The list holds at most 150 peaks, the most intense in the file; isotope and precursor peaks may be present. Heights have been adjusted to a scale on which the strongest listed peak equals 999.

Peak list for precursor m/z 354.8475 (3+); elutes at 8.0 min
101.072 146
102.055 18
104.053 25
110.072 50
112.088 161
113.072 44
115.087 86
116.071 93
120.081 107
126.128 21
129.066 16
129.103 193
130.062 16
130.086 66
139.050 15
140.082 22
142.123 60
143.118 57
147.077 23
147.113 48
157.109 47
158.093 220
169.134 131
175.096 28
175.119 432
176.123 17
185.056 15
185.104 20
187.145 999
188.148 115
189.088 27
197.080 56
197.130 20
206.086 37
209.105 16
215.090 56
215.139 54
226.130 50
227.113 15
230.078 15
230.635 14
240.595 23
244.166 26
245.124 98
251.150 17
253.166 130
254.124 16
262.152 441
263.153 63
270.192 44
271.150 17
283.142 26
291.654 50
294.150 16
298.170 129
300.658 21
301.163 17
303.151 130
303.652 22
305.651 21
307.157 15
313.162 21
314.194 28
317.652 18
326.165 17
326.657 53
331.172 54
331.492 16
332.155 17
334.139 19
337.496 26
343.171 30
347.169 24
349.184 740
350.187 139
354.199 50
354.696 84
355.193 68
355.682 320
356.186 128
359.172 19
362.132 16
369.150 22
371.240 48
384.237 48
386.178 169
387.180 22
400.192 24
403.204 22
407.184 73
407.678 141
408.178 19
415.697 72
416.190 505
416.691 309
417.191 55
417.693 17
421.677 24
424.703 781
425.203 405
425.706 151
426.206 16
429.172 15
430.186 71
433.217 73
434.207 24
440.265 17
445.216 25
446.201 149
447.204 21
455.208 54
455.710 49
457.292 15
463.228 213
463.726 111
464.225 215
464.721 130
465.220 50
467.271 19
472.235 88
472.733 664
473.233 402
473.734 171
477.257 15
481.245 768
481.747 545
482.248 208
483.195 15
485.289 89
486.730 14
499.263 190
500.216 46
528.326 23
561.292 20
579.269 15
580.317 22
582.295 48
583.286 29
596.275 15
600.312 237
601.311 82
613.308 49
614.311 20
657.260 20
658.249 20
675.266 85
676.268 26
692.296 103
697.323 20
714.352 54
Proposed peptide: TLRNDNSSR
Conf.: 80%
Other possibilities: TIRNN[+0.9840]NSSR (5%); TLRNN[+0.9840]NSSR (5%)
Measured neutral mass: 1061.521 Da
Peak annotations for the leading candidate: 112.088 = Imm-R-17; 157.109 = y1-18; 158.093 = y1-17; 175.096 = y3(2+); 175.119 = y1; 176.123 = y1 M+1; 187.145 = a2; 188.148 = a2 M+1; 197.130 = b2-18; 215.139 = b2; 230.078 = int ND; 245.124 = y2-17; 262.152 = y2; 263.153 = y2 M+1; 270.192 = int LR; 271.150 = int RN; 291.654 = b5-18(2+); 300.658 = b5(2+); 301.163 = b5(2+) M+1; 331.172 = y3-18; 332.155 = y3-17; 349.184 = y3; 350.187 = y3 M+1; 371.240 = b3; 384.237 = int LRN; 386.178 = int RND; 387.180 = int RND M+1; 415.697 = y7-18(2+); 416.190 = y7-17(2+); 416.691 = y7-17(2+) M+1; 417.191 = y7-17(2+) M+2; 417.693 = y7-17(2+) M+3; 424.703 = y7(2+); 425.203 = y7(2+) M+1; 425.706 = y7(2+) M+2; 426.206 = y7(2+) M+3; 445.216 = y4-18; 446.201 = y4-17; 447.204 = y4-17 M+1; 457.292 = a4; 463.228 = y4; 467.271 = b4-18; 472.733 = y8-17(2+); 473.233 = y8-17(2+) M+1; 473.734 = y8-17(2+) M+2; 481.245 = y8(2+); 481.747 = y8(2+) M+1; 482.248 = y8(2+) M+2; 485.289 = b4; 499.263 = int LRND; 582.295 = b5-18; 583.286 = b5-17; 600.312 = b5; 601.311 = b5 M+1; 675.266 = y6-17; 676.268 = y6-17 M+1; 692.296 = y6; 697.323 = b6-17; 714.352 = b6

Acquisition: Species sampled: Homo sapiens. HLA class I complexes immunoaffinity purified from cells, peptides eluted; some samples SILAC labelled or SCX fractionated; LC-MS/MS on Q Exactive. Conditions of this sample: material: cells; extract: HLA class I bound peptides (immunoprecipitation); fraction: SCX fraction 2. Tandem mass spectra were obtained by HCD.